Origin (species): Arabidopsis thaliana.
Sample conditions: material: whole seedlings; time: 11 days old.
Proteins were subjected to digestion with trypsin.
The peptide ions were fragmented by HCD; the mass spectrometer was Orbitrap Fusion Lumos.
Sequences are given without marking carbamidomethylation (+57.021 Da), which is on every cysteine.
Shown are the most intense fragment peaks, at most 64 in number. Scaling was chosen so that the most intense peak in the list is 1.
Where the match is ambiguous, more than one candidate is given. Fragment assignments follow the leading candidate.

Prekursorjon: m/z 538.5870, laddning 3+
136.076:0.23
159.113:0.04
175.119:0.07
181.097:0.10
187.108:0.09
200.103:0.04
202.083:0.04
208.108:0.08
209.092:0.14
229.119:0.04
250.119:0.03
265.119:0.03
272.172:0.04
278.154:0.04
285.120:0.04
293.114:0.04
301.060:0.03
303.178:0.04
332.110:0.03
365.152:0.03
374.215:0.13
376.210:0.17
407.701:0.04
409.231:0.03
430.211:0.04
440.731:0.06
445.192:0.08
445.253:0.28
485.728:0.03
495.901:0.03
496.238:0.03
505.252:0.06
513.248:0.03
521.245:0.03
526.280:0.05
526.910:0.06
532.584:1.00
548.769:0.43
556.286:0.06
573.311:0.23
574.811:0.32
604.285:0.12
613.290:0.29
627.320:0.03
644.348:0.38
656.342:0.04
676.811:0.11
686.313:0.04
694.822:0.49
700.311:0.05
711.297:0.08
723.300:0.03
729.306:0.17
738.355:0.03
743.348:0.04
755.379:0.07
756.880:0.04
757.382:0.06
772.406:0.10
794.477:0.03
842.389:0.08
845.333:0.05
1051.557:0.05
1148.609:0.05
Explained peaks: 175.12 y1+ +R | 272.17 y2+ +P | 409.23 y3+ +H | 376.21 y5++ +WR | 440.73 y6++ +E | 505.25 y7++ +E | 548.77 y8++ +S | 613.29 y9++ +E | 694.82 y10++ +Y | 743.35 y11++ +P | 495.90 y11+++ | 604.29 y9-H2O++ | 686.31 y10-NH3++ | 208.11 b2-H2O+ | 209.09 b2-NH3+ | 845.33 b7-H2O+ | 532.58 precursor-H2O+++ | 265.12 YE-CO internal | 293.11 YE internal | 136.08 imm. Y | 496.24 y11+++ isotope
Putative peptide: QPYESEEWRHPR
Probability correct: 99%
Calculated monoisotopic mass: 1612.7383 Da
Bonds covered: 10 of 11
Neutral mass: 1612.739 Da
Residues the ladder does not order: W8-R9